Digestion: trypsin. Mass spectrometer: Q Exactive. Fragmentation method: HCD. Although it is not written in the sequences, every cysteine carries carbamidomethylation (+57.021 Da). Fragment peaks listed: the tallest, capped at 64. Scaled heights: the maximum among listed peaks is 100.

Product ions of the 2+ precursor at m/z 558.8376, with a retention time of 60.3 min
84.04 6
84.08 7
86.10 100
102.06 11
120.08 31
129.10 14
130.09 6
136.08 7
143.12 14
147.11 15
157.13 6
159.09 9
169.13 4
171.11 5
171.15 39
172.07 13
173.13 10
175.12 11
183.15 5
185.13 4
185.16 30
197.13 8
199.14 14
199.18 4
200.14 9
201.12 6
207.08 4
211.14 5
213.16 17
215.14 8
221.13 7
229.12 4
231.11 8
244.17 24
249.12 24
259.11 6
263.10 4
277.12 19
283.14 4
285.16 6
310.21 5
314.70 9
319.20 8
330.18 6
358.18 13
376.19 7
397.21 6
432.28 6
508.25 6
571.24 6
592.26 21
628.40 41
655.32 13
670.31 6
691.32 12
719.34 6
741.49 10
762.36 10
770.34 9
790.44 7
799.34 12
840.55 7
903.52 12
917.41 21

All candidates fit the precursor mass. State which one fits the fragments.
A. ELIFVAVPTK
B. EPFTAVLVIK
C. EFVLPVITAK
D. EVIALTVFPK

The answer is C.

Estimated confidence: 99%
Fragment ions: 86.10 is immonium L/I; 628.40 is y6; 120.08 is immonium F; 185.16 is int(VL-CO); 249.12 is a2; 277.12 is b2; 213.16 is int(VL); 147.11 is y1; 129.10 is y1-H2O; 358.18 is b3-H2O; 102.06 is a1; 741.49 is y7; 314.70 is y6 2+; 200.14 is y2-H2O; 197.13 is int(PV); 215.14 is int(IT); 319.20 is y3; 84.08 is immonium K-NH3; 376.19 is b3; 840.55 is y8; 201.12 is y2-NH3; 432.28 is y4; 130.09 is y1-NH3; 259.11 is b2-H2O; 84.04 is immonium E-H2O; 310.21 is int(VLP); 183.15 is int(LP-CO); 211.14 is int(LP); 169.13 is int(PV-CO)